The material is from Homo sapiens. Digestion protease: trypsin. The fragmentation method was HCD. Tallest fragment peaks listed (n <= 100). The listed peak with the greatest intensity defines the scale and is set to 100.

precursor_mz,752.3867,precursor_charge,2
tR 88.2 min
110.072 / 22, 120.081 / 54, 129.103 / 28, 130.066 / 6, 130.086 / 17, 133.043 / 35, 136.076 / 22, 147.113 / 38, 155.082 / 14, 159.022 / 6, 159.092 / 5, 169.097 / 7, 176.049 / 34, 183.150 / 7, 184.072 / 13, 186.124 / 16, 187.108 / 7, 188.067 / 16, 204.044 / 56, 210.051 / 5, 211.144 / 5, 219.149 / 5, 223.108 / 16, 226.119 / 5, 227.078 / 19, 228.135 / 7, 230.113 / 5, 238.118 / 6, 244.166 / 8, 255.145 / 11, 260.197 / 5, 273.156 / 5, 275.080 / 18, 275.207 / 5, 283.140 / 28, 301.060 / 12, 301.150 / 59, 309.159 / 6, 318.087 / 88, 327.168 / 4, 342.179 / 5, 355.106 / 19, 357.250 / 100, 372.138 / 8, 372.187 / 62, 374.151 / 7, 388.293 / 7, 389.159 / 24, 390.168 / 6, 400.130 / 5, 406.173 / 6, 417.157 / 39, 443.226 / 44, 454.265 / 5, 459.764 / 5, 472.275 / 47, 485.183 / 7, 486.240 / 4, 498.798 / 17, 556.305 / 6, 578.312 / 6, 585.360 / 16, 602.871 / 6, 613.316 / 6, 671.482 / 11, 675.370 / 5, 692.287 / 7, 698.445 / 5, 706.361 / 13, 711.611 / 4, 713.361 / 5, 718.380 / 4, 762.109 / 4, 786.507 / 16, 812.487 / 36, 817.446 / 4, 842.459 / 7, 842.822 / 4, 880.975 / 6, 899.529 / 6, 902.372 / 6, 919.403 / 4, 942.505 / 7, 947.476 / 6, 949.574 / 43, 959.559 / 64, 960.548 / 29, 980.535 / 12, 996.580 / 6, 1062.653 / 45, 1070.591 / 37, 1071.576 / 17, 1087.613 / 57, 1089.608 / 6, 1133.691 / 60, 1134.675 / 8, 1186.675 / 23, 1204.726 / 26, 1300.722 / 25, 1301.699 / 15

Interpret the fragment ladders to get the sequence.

Since the precursor at m/z 752.3867 has charge 2+, its neutral mass is 1502.759 Da.

y ions: C-terminus first, starting mass water plus a proton (19.018):
y1 147.113: +128.095 = K
y2 260.197: +113.084 = L/I
y3 357.250: +97.053 = P
y4 472.275: +115.025 = D
y5 585.360: +113.085 = L/I
y6 698.445: +113.085 = L/I
y7 812.487: +114.042 = N
y8 959.559: +147.072 = F
y9 1087.613: +128.054 = Q
y10 1186.675: +99.062 = V
y11 1300.722: +114.047 = N
End of the y ladder to MH+: 203.04 = C(+57.02) with the terminal +43.01

Reading the b ions from the N-terminus, with a proton (1.007) as the start:
b1 204.044: +203.037 = C(+57.02) with the terminal +43.01
b2 318.087: +114.043 = N
b3 417.157: +99.070 = V
b5 692.287: +275.130 = possibly F + Q, or K + M(+15.99)
b7 919.403: +227.116 = possibly L/I + N, or Q + V

Sequence matched: [Carbamyl]-C[Carbamidomethyl]NVQFNLLDPLK (theoretical mass 1502.755 Da). The masses do not tell L from I, so that choice is not read from the ladders.

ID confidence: secure, 99%
Fragment annotation: {"357.25": "y3", "318.09": "b2", "959.56": "y8", "1087.61": "y9", "204.04": "b1", "120.08": "imm(F)", "472.28": "y4", "417.16": "b3", "147.11": "y1", "1070.59": "y9-NH3", "812.49": "y7", "133.04": "imm(C(cam))", "176.05": "a1", "129.10": "y1-H2O", "1300.72": "y11", "389.16": "a3", "1186.68": "y10", "130.09": "y1-NH3", "585.36": "y5", "301.06": "b2-NH3", "692.29": "b5", "183.15": "int. PL-CO", "228.14": "int. VQ", "698.45": "y6", "400.13": "b3-NH3", "260.20": "y2", "342.18": "int. NVQ", "211.14": "int. PL", "454.27": "y4-H2O", "919.40": "b7"}